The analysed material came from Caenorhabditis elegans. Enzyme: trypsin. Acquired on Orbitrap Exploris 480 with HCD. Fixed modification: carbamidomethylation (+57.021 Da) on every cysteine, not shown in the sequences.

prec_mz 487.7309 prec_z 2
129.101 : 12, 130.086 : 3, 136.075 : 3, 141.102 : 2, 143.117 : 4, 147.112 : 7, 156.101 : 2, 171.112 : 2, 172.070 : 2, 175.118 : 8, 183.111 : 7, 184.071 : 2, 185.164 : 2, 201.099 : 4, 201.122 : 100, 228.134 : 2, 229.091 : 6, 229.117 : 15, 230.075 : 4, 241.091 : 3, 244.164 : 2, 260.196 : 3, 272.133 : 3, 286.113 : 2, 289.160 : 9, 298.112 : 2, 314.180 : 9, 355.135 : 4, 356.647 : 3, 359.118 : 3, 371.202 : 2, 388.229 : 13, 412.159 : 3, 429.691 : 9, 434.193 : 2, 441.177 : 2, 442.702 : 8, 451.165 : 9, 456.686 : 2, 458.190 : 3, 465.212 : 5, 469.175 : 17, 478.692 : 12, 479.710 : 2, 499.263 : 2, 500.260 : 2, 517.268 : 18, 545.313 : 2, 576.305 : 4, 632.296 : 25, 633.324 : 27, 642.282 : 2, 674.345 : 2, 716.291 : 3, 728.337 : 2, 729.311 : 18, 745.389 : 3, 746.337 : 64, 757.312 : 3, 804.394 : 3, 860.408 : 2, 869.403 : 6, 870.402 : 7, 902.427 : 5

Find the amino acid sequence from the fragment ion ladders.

For precursor m/z 487.7309 and charge 2+: neutral mass 973.447 Da.

y ladder, read from the C-terminal end, beginning with water plus a proton (19.018):
y1 175.118: +156.100 = R
y2 289.160: +114.042 = N
y3 388.229: +99.069 = V
y4 517.268: +129.039 = E
y5 632.296: +115.028 = D
y6 746.337: +114.041 = N
Final y -> MH+: 228.12 = possibly D + L/I, or E + V

Reading the b ions from the N-terminus, with a proton (1.007) as the start:
b2 229.117: +228.110 = possibly D + L/I, or E + V, or M + P
b4 458.190: +229.073 = possibly D + N

That gives <gap 228.110>NDEVNR; these steps do not settle the rest.

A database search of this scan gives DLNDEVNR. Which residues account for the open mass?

DL accounts for the 228.110 gap (calc. 228.111).
Its calculated mass is 973.446 Da, and the precursor gives 973.447.

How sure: 0.99
Explained peaks: y1 175.118 | y2 289.160 | y3 388.229 | y4 517.268 | y5 632.296 | y6 746.337 | b2 229.117 | b4 458.190 | y2-NH3 272.133 | y3-NH3 371.202 | y4-H2O 499.263 | y6-NH3 729.311 | a2 201.122 | internal LN 228.134 | internal ND 230.075 | internal NDE 359.118